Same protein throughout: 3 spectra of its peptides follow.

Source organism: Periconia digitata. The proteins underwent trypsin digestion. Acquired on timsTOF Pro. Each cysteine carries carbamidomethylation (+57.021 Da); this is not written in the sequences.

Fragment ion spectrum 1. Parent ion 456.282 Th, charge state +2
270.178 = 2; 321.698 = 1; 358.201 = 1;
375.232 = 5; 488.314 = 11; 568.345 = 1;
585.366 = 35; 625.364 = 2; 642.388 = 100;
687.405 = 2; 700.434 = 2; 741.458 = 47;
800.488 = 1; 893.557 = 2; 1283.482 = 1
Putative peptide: GLVGPIISR
P(correct): 99%
Marked peaks: 642.388 y6, 741.458 y7, 585.366 y5, 488.314 y4, 375.232 y3, 625.364 y6-NH3, 270.178 b3, 358.201 y3-NH3, 568.345 y5-NH3, 321.698 y6++

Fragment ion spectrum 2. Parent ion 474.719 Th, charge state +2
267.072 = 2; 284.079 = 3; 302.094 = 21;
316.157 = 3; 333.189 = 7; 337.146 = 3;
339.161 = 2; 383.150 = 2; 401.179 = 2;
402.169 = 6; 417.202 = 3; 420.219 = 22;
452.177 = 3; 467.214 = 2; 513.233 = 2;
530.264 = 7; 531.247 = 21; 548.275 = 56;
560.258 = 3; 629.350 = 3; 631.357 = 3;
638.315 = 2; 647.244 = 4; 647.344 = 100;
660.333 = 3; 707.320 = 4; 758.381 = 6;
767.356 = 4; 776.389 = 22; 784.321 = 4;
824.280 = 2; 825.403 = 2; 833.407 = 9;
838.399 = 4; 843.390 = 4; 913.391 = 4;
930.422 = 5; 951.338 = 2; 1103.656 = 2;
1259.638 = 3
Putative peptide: DGEVQSWK
P(correct): 99%
Marked peaks: 647.344 y5, 548.275 y4, 776.389 y6, 420.219 y3, 531.247 y4-NH3, 302.094 b3, 833.407 y7, 530.264 y4-H2O, 333.189 y2, 758.381 y6-H2O, 784.321 b7-H2O, 417.202 y7++, 383.150 b4-H2O

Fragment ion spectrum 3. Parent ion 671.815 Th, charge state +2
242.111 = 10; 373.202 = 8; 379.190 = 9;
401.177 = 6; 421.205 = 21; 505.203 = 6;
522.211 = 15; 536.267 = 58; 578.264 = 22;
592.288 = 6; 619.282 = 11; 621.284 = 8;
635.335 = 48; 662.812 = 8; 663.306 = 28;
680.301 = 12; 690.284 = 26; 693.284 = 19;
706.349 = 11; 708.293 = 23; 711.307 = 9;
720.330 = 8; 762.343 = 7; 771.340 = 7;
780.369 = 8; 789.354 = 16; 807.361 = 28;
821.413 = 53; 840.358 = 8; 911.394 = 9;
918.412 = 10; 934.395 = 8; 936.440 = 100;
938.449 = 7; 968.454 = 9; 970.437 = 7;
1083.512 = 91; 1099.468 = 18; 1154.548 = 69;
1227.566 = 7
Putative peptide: STAFDWVYEKP
P(correct): 99%
Marked peaks: 936.440 y7, 1083.512 y8, 1154.548 y9, 536.267 y4, 821.413 y6, 635.335 y5, 663.306 p-NH3++, 807.361 b7, 690.284 b6-H2O, 708.293 b6, 421.205 internal YEK, 1099.468 b9, 789.354 b7-H2O, 522.211 b5, 680.301 a6, 619.282 y10-H2O++, 918.412 y7-H2O, 242.111 b3-H2O, 373.202 y3, 662.812 p-H2O++, 1227.566 b10, 970.437 b8, 401.177 internal DWV

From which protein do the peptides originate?
Nucleoside diphosphate kinase (PDIGIT_LOCUS3089, A0A9W4U7X8).

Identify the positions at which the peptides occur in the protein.
GLVGPIISR (51-59), DGEVQSWK (168-175), STAFDWVYEKP (176-186).

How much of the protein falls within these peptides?
They cover 28 of 186 residues (15%).